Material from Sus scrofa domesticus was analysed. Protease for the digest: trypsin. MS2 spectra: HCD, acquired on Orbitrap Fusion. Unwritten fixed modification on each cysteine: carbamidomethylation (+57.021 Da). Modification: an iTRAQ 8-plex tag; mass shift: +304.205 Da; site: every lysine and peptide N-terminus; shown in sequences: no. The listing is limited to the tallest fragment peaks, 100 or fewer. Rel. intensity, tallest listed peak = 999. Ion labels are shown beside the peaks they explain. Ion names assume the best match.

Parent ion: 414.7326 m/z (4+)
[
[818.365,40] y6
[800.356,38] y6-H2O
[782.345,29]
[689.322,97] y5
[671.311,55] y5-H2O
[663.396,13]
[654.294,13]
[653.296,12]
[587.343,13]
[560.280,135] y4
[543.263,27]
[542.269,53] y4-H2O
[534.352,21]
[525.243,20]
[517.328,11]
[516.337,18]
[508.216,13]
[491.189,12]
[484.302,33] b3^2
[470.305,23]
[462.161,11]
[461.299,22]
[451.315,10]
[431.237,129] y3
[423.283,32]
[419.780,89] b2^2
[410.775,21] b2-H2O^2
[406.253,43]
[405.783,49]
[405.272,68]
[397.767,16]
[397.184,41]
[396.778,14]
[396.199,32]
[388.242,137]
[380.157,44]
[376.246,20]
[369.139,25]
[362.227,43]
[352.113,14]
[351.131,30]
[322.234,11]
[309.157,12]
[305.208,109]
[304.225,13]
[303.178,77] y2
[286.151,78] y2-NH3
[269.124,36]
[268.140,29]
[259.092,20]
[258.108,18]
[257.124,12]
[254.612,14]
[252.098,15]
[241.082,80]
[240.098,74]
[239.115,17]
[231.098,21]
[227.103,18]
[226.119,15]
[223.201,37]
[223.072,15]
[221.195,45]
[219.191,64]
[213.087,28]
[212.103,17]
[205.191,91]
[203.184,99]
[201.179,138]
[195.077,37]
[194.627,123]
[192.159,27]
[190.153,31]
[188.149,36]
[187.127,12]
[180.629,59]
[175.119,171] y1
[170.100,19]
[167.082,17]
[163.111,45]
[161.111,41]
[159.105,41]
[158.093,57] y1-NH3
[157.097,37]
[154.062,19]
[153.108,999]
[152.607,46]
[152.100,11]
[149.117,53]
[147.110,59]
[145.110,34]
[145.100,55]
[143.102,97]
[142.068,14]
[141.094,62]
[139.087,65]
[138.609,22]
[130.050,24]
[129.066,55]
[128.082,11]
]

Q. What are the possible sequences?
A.
#1 TKEEEQQR (confidence 0.99)

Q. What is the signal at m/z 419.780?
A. The peak at m/z 419.780 is assigned to b2^2, which represents the first 2 residues (TK), charge 2+.